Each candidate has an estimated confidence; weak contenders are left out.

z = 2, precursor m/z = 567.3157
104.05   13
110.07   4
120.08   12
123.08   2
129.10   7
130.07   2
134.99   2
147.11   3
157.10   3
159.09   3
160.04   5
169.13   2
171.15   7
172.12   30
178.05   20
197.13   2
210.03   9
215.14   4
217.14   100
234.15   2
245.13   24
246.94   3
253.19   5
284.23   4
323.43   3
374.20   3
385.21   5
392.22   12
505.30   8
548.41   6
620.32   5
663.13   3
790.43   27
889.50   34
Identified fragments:
147.11	y1
234.15	y2
392.22	y4
505.30	y5
620.32	y6
790.43	y8
889.50	y9
245.13	b2
129.10	y1-H2O
374.20	y4-H2O
217.14	a2
157.10	int(VG)
385.21	int(VGLD)
104.05	imm. M
Peptide call: MIVGLDIGTSK [near certain]
Formula: C49H88N12O16S | Calculated monoisotopic mass: 1132.6162 Da | Cleavages seen: 7 of 10 | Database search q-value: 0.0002 | Neutral mass: 1132.617 Da

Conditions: Proteins were digested with trypsin. Data acquired on Orbitrap Fusion. Fragments with a clear isotope pattern were recalculated as singly charged ions.